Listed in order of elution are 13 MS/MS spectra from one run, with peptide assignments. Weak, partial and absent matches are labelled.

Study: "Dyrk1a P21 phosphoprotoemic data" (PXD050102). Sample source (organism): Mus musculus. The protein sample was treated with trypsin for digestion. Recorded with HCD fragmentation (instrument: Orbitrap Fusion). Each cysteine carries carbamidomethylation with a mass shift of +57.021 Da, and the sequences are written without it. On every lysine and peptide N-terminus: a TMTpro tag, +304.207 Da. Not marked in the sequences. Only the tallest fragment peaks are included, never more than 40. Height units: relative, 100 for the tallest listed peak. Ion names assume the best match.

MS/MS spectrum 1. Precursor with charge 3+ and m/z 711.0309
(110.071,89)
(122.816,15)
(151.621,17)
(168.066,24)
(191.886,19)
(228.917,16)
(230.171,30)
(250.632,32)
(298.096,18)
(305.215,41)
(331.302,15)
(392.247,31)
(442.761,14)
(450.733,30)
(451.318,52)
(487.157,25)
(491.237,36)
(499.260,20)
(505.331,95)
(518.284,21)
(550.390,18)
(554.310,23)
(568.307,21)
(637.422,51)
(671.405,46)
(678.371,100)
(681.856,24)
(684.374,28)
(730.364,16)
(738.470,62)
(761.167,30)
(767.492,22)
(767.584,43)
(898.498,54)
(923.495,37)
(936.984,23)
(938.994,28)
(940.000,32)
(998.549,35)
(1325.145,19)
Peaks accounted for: 451.32 = y1, 550.39 = y2, 637.42 = y3, 738.47 = y4, 898.50 = y5, 518.28 = y6²⁺, 681.86 = y9²⁺, 392.25 = b1, 505.33 = b2, 671.41 = b4-H3PO4, 998.55 = b7-H3PO4, 568.31 = b8-H3PO4²⁺, 678.37 = precursor-H3PO4³⁺, 298.10 = HC internal, 110.07 = Imm-H, 305.22 = intact tag
Suggested sequence: SLPS[Phospho]PTEHCTSVK
Conf.: confident
Not ruled out: -
Elemental formula: C76[13C]14H150N19[15N]4O31PS | Specificity: one end was not made by the enzyme

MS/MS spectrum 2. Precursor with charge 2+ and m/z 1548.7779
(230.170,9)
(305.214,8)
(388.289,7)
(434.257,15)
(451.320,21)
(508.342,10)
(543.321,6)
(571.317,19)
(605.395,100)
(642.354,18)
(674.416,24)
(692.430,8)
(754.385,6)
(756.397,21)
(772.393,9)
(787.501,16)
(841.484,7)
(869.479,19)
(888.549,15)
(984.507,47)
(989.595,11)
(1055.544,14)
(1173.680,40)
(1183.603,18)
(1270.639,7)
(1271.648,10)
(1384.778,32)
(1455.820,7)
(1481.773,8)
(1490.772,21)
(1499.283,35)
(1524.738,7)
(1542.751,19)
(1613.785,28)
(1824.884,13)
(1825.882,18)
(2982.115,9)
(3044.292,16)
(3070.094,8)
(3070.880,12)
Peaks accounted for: 451.32 = y1, 508.34 = y2, 605.40 = y3, 772.39 = y4, 1271.65 = y9, 434.26 = b1, 571.32 = b2, 642.35 = b3, 756.40 = b4, 869.48 = b5, 984.51 = b6, 1055.54 = b7, 1183.60 = b8, 1270.64 = b9, 1542.75 = b12, 1613.79 = b13, 1824.88 = b15, 674.42 = y4-H3PO4, 754.39 = y4-H2O, 787.50 = y5-H3PO4, 888.55 = y6-H3PO4, 989.60 = y7-H3PO4, 1173.68 = y9-H3PO4, 1384.78 = y11-H3PO4, 1455.82 = y12-H3PO4, 1524.74 = b12-H2O, 543.32 = a2, 841.48 = a5, 1499.28 = precursor-H3PO4²⁺, 305.21 = intact tag, 1825.88 = b15 isotope
Suggested sequence: EHANIDAQSGSQAPNPSTTIS[Phospho]PGK picked at isotope +1
Conf.: confident
Not ruled out: -
Elemental formula: C115[13C]14H210N33[15N]4O48P

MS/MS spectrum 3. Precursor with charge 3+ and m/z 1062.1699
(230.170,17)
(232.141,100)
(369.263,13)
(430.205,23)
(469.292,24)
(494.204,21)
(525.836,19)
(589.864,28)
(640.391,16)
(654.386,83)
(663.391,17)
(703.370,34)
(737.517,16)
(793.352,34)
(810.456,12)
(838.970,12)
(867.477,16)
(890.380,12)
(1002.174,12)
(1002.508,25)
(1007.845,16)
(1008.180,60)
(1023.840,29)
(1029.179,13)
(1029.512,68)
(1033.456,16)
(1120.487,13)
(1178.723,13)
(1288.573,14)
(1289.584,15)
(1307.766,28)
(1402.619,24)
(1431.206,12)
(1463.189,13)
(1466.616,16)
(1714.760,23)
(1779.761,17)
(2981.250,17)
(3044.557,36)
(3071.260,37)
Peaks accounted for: 232.14 = y2, 737.52 = b1, 369.26 = b1²⁺, 703.37 = b6²⁺, 469.29 = b3-H3PO4²⁺, 525.84 = b4-H3PO4²⁺, 1178.72 = b5-H3PO4, 589.86 = b5-H3PO4²⁺, 1307.77 = b6-H3PO4, 654.39 = b6-H3PO4²⁺, 810.46 = b9-H3PO4²⁺, 838.97 = b10-H3PO4²⁺, 867.48 = b11-H3PO4²⁺
Suggested sequence: KMS[Phospho]LQEPSQGGPASSSNSLDM[Oxidation]NGR picked at isotope +2
Conf.: possible
Not ruled out: -

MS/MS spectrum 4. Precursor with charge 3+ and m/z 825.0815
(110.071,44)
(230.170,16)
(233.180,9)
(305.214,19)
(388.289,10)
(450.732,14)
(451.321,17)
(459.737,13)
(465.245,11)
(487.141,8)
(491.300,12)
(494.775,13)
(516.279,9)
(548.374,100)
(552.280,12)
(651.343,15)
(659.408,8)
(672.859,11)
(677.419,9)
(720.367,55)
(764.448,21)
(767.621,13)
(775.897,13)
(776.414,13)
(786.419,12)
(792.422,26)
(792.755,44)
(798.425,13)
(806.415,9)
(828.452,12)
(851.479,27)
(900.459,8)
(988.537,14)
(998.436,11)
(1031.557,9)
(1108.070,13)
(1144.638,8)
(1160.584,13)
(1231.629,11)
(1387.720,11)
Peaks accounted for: 451.32 = y1, 548.37 = y2, 677.42 = y3, 764.45 = y4, 851.48 = y5, 988.54 = y6, 494.78 = y6²⁺, 1160.58 = y8, 1231.63 = y9, 672.86 = y10²⁺, 465.25 = b1, 552.28 = b2, 651.34 = b3, 659.41 = y3-H2O, 720.37 = b4-H2O, 998.44 = b6-H2O, 1031.56 = b7-H3PO4, 1144.64 = b8-H3PO4, 1387.72 = b11-H3PO4, 806.42 = b13-H3PO4²⁺, 792.42 = precursor-H3PO4³⁺, 110.07 = Imm-H, 305.21 = intact tag, 792.76 = precursor-H3PO4³⁺ isotope
Suggested sequence: CSVSPT[Phospho]LLAGN[Deamidated]HSSEPK
Conf.: probable
Not ruled out: -
Elemental formula: C90[13C]14H172N23[15N]4O37PS

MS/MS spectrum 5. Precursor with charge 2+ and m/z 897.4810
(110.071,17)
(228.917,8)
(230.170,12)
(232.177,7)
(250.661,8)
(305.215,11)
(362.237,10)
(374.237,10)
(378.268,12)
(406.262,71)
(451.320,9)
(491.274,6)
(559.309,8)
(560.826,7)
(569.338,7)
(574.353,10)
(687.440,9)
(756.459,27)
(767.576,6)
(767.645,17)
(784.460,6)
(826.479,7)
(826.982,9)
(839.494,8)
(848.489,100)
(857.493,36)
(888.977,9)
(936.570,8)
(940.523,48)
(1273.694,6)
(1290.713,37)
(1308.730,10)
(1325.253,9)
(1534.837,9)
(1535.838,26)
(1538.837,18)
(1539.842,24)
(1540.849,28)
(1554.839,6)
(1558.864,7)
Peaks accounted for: 559.31 = y5, 940.52 = y8, 406.26 = b1, 574.35 = b3, 687.44 = b4, 1290.71 = y12-H3PO4, 756.46 = b5-H3PO4, 569.34 = b8-H3PO4²⁺, 378.27 = a1, 848.49 = precursor-H3PO4²⁺, 305.22 = intact tag
Suggested sequence: TPALS[Phospho]PQRPLTTQ
Conf.: likely
Not ruled out: -

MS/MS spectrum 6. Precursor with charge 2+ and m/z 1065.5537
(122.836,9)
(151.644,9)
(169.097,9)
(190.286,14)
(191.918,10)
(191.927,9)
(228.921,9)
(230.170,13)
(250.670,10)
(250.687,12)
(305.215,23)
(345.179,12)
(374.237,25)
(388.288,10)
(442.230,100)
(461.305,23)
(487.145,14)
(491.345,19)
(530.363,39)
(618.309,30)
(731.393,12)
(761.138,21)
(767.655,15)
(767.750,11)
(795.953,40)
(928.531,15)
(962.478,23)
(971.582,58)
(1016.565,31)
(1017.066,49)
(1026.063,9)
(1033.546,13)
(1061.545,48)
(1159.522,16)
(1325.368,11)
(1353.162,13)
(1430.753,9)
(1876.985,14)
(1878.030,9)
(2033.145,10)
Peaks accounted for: 345.18 = y4, 442.23 = y5, 971.58 = y7, 1159.52 = b8, 618.31 = b3-H3PO4, 731.39 = b4-H3PO4, 962.48 = b7-H3PO4, 1061.55 = b8-H3PO4, 795.95 = b10-H3PO4²⁺, 928.53 = b13-H3PO4²⁺, 1016.57 = precursor-H3PO4²⁺, 169.10 = PA internal, 530.36 = PK internal, 305.22 = intact tag, 1017.07 = precursor-H3PO4²⁺ isotope
Suggested sequence: S[Phospho]EDLSSGVPKPPAAS
Conf.: confident
Not ruled out: -
Elemental formula: C77[13C]14H151N18[15N]4O33P | Specificity: one end was not made by the enzyme

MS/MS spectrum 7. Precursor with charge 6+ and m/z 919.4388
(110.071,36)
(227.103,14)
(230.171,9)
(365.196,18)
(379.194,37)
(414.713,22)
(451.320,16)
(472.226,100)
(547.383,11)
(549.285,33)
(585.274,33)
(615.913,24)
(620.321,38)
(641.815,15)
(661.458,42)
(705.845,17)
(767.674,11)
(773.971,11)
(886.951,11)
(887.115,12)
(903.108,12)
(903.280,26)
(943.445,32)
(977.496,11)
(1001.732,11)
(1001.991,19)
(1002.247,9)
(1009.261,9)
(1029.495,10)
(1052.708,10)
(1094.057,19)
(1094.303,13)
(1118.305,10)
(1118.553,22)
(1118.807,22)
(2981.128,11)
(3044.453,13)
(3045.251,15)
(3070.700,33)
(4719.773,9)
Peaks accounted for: 451.32 = y1, 661.46 = y3, 547.38 = y4²⁺, 615.91 = y5²⁺, 549.29 = b2, 620.32 = b3, 379.19 = b4²⁺, 414.71 = b5²⁺, 943.45 = b6, 472.23 = b6²⁺, 585.27 = b8²⁺, 641.82 = b9²⁺, 705.85 = b10²⁺, 227.10 = PE internal, 110.07 = Imm-H
Suggested sequence: EDAHADPEIQPMKEDDGTFGEYRS[Phospho]FES[Phospho]DAEDHKPLK picked at isotope +1
Conf.: unlikely
Not ruled out: EDAHADPEIQPMKEDDGT[Phospho]FGEYRSFES[Phospho]DAEDHKPLK picked at isotope +1 (unlikely); EDAHADPEIQPMKEDDGT[Phospho]FGEYRS[Phospho]FESDAEDHKPLK picked at isotope +1 (unlikely); EDAHADPEIQPMKEDDGTFGEY[Phospho]RSFES[Phospho]DAEDHKPLK picked at isotope +1 (unlikely)

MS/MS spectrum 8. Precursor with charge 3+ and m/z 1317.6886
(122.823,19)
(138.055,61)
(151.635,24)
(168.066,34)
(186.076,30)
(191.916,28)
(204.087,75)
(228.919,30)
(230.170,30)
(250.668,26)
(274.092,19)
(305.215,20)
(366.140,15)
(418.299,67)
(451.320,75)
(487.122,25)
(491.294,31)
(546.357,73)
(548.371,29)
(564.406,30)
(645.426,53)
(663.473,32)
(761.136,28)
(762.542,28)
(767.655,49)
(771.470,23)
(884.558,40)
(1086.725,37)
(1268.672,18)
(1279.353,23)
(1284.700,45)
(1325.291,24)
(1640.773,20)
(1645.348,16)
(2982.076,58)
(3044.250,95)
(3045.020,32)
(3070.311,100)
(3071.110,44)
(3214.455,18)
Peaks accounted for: 451.32 = y1, 564.41 = y2, 663.47 = y3, 762.54 = y4, 1086.73 = y7, 418.30 = b1, 546.36 = b2, 771.47 = b4, 884.56 = b5, 1284.70 = precursor-H3PO4³⁺, 305.22 = intact tag
Suggested sequence: IQPQLPDEDGNHS[Phospho]DKEDEQPQVVVLK picked at isotope +1
Conf.: likely
Not ruled out: IQPQLPDEDGN[Deamidated]HS[Phospho]DKEDEQPQVVVLK (unlikely)

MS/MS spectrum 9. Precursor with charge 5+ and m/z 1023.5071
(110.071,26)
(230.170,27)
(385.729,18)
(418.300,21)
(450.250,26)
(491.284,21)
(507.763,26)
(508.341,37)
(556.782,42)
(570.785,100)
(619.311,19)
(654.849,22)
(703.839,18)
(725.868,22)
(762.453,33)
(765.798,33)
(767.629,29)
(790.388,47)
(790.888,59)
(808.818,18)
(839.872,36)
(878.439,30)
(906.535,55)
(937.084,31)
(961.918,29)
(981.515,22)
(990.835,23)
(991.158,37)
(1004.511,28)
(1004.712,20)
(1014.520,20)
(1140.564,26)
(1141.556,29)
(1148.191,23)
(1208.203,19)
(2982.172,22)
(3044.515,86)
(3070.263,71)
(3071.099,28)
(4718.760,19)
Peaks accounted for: 508.34 = y2, 418.30 = b1, 385.73 = b4²⁺, 450.25 = b5²⁺, 1014.52 = b6, 507.76 = b6²⁺, 1140.56 = b8-H3PO4, 570.79 = b8-H3PO4²⁺, 619.31 = b9-H3PO4²⁺, 725.87 = b11-H3PO4²⁺, 790.39 = b12-H3PO4²⁺, 110.07 = Imm-H, 790.89 = b12-H3PO4²⁺ isotope
Suggested sequence: ITNHEDGS[Phospho]PVNEPNETT[Phospho]PLT[Phospho]EPEKLPLKEENGK
Conf.: possible
Not ruled out: ITNHEDGS[Phospho]PVNEPNET[Phospho]T[Phospho]PLTEPEKLPLKEENGK (possible); ITNHEDGS[Phospho]PVNEPNET[Phospho]TPLT[Phospho]EPEKLPLKEENGK (unlikely)

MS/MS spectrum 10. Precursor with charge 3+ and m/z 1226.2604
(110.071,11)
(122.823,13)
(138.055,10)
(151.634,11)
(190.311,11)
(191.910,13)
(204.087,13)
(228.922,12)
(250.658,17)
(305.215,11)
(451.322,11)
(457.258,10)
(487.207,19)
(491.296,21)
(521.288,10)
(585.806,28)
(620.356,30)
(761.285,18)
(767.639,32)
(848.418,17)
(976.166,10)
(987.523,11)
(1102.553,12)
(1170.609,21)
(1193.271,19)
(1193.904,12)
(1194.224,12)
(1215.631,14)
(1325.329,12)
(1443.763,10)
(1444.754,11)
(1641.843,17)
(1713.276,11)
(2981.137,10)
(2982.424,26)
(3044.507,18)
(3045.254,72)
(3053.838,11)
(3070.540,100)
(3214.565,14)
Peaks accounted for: 987.52 = y8, 1102.55 = y9, 1215.63 = y10, 1443.76 = y12, 1641.84 = y14, 848.42 = b14-NH3²⁺, 110.07 = Imm-H, 305.22 = intact tag
Suggested sequence: VTNGVHQEPNTGSSPGS[Phospho]PTLDIDQSIEQLNR picked at isotope +2
Conf.: unlikely
Not ruled out: VT[Phospho]N[Deamidated]GVHQEPNTGSSPGSPTLDIDQSIEQLNR picked at isotope +1 (unlikely); VTNGVHQEPNTGSS[Phospho]PGSPTLDIDQSIEQLNR picked at isotope +2 (unlikely)

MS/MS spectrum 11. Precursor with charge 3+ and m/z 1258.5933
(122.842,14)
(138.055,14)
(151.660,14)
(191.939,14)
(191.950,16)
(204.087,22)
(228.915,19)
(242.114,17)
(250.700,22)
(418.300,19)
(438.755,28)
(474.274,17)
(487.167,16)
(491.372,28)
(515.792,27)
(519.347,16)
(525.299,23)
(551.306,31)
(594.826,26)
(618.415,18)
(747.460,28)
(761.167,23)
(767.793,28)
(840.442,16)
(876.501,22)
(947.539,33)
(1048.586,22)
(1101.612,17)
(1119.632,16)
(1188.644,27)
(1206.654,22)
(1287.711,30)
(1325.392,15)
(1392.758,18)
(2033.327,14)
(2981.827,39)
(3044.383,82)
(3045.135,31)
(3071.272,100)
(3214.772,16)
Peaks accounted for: 418.30 = b1, 519.35 = b2, 618.42 = b3, 747.46 = b4, 876.50 = b5, 947.54 = b6, 1048.59 = b7, 1119.63 = b8, 1206.65 = b9, 1392.76 = b11, 1101.61 = b8-H2O, 1188.64 = b9-H2O, 1287.71 = b10-H2O
Suggested sequence: LTVEEATASVSEGGGLQGITM[Oxidation]KDS[Phospho]DEEEEG picked at isotope +1
Conf.: possible
Not ruled out: LTVEEATASVSEGGGLQGIT[Phospho]M[Oxidation]KDSDEEEEG picked at isotope +1 (unlikely)

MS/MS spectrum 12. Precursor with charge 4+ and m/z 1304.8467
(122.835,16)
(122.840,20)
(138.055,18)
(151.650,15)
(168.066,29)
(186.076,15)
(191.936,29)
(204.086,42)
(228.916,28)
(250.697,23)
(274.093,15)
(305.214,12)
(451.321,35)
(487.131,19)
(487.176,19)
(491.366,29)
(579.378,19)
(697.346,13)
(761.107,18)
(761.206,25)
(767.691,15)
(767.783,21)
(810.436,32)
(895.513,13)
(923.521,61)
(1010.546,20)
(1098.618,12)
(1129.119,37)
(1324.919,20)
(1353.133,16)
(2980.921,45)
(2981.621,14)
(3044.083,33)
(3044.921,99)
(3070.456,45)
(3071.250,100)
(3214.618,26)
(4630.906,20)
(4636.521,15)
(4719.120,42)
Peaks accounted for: no assignments
Suggested sequence: not identified

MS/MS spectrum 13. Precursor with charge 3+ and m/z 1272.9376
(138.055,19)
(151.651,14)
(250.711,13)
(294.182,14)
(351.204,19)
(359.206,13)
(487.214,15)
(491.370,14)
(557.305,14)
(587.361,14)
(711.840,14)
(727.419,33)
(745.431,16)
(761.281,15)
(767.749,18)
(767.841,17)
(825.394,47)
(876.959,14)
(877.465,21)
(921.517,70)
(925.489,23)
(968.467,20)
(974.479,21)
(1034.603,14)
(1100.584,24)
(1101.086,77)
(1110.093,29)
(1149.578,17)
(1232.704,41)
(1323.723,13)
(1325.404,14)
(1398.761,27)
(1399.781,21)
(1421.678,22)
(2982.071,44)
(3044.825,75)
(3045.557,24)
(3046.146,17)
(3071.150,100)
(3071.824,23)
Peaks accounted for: 359.21 = y3, 557.31 = y5, 921.52 = y9, 1034.60 = y10, 1232.70 = y12, 974.48 = y18²⁺, 1149.58 = y22²⁺, 1398.76 = y14-H3PO4, 876.96 = y17-H3PO4²⁺, 925.49 = y18-H3PO4²⁺, 1100.58 = y22-H3PO4²⁺, 587.36 = b3-H3PO4, 294.18 = b3-H3PO4²⁺, 825.39 = b5-H3PO4, 1421.68 = b11-H3PO4, 351.20 = PPVG internal, 877.47 = y17-H3PO4²⁺ isotope
Suggested sequence: RGS[Phospho]GT[Phospho]PEAEGLPPVGPPPCPS[Phospho]PTLPGPLPTPSR
Conf.: likely
Not ruled out: -